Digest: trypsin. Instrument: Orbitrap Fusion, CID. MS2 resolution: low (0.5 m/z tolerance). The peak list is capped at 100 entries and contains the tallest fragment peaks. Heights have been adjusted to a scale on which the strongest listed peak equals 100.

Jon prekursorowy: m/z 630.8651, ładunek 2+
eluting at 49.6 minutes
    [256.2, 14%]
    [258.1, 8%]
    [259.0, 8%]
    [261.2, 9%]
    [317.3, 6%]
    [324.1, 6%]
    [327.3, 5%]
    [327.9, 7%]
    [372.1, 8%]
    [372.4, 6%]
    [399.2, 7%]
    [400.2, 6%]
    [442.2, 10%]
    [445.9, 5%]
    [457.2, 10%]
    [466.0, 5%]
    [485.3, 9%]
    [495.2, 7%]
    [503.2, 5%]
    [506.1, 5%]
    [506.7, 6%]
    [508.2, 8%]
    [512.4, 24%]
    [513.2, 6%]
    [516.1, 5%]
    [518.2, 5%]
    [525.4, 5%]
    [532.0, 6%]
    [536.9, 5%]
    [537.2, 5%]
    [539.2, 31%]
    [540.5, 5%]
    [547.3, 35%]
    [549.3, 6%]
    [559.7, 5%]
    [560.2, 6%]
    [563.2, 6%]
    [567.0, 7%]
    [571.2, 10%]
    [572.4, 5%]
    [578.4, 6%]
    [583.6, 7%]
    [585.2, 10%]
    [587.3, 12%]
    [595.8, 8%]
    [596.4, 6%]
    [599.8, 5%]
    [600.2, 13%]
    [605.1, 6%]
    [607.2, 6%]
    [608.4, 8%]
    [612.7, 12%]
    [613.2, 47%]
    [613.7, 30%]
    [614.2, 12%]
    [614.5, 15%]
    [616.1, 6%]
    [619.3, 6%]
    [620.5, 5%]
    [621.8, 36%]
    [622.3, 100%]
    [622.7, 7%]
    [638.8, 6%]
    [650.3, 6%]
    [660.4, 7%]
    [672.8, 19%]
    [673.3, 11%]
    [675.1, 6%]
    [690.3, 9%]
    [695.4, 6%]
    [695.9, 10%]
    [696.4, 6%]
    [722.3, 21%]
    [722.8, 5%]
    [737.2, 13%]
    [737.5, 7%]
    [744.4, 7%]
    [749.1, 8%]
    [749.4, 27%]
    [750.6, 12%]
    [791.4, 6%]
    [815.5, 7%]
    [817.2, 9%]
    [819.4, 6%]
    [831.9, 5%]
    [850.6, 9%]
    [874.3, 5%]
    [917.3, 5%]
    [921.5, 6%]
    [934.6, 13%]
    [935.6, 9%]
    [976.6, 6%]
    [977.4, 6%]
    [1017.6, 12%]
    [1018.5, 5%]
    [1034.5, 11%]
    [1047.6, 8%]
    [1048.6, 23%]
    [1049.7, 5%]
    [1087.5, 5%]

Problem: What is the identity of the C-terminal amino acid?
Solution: Lysine [K].

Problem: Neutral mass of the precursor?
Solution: Result 1259.716 Da; calc: (m/z − 1.00728) × 2.

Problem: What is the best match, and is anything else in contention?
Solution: AALAGQPLPPPTK (confidence 0.99)

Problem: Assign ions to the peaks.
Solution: 442.2 [y4], 539.2 [y5], 749.4 [y7], 934.6 [y9], 256.2 [b3], 512.4 [b6], 722.3 [b8], 819.4 [b9], 622.3 [p-H2O²⁺], 513.2 [b6 iso1], 750.6 [y7 iso1], 935.6 [y9 iso1]

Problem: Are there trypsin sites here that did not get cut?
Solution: No.

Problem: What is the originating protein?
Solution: Glutathione peroxidase (AB1Y20_000335, A0AB34K4C0), residues 238 to 250.